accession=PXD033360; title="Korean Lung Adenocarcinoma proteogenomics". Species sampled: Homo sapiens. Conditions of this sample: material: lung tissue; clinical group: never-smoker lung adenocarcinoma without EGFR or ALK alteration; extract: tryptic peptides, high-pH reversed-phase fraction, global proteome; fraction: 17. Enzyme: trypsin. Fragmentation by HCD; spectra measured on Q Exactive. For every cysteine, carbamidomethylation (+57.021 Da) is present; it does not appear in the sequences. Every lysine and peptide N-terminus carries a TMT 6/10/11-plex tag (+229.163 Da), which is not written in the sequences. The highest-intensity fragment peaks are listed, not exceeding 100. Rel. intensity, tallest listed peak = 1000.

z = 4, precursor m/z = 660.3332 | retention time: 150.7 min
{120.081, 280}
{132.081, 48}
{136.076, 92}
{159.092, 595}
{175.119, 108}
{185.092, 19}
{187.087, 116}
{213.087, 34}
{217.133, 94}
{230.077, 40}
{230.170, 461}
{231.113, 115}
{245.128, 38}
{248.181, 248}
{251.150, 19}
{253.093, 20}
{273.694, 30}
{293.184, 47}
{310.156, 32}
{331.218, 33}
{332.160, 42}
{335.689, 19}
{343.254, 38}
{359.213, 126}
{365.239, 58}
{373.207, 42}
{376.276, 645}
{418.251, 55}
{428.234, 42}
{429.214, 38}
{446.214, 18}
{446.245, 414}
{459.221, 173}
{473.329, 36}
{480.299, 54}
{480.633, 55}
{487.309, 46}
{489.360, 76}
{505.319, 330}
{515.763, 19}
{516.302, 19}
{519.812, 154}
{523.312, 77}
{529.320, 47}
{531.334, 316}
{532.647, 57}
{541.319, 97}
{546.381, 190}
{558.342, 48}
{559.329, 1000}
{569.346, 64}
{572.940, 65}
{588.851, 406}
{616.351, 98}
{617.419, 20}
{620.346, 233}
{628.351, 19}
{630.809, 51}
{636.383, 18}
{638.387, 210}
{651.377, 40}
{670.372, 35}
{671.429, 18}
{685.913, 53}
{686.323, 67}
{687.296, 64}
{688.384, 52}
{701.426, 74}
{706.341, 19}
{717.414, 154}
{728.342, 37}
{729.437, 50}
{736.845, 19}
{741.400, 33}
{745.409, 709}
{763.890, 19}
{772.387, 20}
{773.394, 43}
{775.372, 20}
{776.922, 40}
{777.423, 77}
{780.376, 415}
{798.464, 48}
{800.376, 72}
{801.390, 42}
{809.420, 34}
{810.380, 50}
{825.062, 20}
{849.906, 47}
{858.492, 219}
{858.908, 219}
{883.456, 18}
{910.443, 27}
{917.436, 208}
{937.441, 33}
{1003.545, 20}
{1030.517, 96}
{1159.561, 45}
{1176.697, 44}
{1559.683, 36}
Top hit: ESIWLPFM[Oxidation]ETELHCDEK (strong)
Monoisotopic mass: 2637.2861 Da
Precursor mass error: +6.7 ppm
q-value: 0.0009
Protein's organism: Homo sapiens
Peaks accounted for: 120.081 [F immonium], 159.092 [W immonium], 217.133 [PF-CO internal], 230.170 [cleaved tag], 245.128 [PF internal], 251.150 [LH internal], 331.218 [a1+], 359.213 [b1+], 376.276 [y1+], 418.251 [a2+], 428.234 [b2-H2O+], 446.245 [b2+], 459.221 [y5++], 487.309 [y2-H2O+], 505.319 [y2+], 515.763 [y6++], 531.334 [a3+], 541.319 [b3-H2O+], 559.329 [b3+], 620.346 [y3+], 630.809 [y8++], 686.323 [y9-H2O++], 717.414 [a4+], 745.409 [b4+], 780.376 [y4+], 858.492 [b5+], 917.436 [y5+], 1030.517 [y6+], 1159.561 [y7+]